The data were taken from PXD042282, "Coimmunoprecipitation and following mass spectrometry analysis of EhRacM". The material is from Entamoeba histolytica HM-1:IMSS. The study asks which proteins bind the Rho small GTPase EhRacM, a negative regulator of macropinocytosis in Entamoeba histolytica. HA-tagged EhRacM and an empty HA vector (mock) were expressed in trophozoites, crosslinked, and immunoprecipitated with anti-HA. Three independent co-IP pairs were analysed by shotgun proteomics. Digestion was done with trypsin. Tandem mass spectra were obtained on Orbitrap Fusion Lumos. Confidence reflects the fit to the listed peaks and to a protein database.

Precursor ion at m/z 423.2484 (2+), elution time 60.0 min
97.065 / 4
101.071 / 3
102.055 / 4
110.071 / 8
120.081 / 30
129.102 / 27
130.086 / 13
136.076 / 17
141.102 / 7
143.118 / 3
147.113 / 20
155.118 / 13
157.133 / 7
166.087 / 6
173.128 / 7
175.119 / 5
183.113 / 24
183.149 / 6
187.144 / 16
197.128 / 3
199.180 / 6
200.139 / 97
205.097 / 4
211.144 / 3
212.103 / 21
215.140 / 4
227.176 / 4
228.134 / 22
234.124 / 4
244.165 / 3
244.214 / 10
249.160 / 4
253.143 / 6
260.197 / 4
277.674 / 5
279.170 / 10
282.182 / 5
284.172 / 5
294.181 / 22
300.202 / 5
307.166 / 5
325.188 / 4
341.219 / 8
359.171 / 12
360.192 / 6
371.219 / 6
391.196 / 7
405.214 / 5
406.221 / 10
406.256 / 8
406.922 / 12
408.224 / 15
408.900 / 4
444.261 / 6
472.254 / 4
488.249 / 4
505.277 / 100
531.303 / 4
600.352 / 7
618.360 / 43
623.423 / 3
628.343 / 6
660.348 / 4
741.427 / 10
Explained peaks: y1 = 147.113 | y2 = 294.181 | y3 = 408.224 | y4 = 505.277 | y4^2+ = 253.143 | y5 = 618.360 | b2 = 228.134 | b3 = 341.219 | y1-18 = 129.102 | y1-17 = 130.086 | y3-17 = 391.196 | y4-17 = 488.249 | a2 = 200.139 | internal LP-28 = 183.149 | internal LL-28 = 199.180 | internal LP = 211.144 | internal PN = 212.103 | internal LL = 227.176 | internal LPN = 325.188 | internal PNF = 359.171 | internal LPNF = 472.254 | F immonium = 120.081
Proposed peptide: NLLPNFK - 99%
Mods: none
Elemental formula: C40H64N10O10
Monoisotopic mass: 844.4807 Da
Cleavages seen: 5 of 6
Species: Entamoeba histolytica
Observed mass: 844.482 Da
Order not fixed by the main ion series: N1-L2